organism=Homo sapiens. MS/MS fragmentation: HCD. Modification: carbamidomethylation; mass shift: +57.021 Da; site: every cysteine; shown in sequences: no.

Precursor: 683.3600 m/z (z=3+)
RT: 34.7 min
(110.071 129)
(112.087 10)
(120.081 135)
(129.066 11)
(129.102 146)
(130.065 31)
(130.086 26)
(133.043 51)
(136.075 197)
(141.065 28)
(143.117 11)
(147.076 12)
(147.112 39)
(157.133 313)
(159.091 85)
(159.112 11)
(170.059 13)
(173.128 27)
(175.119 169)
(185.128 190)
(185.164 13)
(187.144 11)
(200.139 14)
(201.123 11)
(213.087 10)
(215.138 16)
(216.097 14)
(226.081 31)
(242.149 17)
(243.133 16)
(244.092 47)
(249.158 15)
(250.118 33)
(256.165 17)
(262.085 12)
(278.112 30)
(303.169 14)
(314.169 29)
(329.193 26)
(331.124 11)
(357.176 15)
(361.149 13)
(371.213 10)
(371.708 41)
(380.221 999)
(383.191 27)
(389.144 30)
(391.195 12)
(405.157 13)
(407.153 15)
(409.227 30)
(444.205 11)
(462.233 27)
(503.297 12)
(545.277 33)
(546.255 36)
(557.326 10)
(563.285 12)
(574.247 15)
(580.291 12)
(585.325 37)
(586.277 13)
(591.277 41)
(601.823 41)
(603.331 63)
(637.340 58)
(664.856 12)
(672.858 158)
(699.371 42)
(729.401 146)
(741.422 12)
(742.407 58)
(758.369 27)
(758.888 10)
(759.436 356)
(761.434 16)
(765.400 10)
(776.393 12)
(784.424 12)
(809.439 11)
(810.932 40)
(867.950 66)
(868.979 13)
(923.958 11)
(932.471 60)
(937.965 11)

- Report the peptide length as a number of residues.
  Its length is 18 residues.

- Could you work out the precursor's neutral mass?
  Take the m/z, subtract 1.00728, multiply what remains by 3, and you get 2047.058 Da.

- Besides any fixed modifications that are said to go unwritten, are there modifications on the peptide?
  No modifications to list.

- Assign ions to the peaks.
  175.119  y1
409.227  y3
759.436  y6
380.221  y6^2
545.277  y9^2
601.823  y10^2
637.340  y11^2
672.858  y12^2
729.401  y13^2
810.932  y14^2
867.950  y15^2
932.471  y16^2
185.128  b2
314.169  b3
591.277  b5
742.407  y6-NH3
371.708  y6-NH3^2
923.958  y16-NH3^2
574.247  b5-NH3
758.369  b7-NH3
157.133  a2
563.285  a5
213.087  int DP
215.138  int LE-CO
216.097  int QS
226.081  int EN-H2O
242.149  int LQ
243.133  int LE
244.092  int EN
250.118  int NY-CO
256.165  int LAA
278.112  int NY
331.124  int QSD
357.176  int LEN
389.144  int ENY-H2O
391.195  int NYL
407.153  int ENY
444.205  int LQSD
462.233  int NYLA
585.325  int PPRPH
110.071  imm H
112.087  imm R-NH3
136.075  imm Y

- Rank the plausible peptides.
  - ALENYLAALQSDPPRPHR [99%]

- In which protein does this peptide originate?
  Amyloid beta precursor like protein 2 (APLP2, Q06481), residues 471 to 488.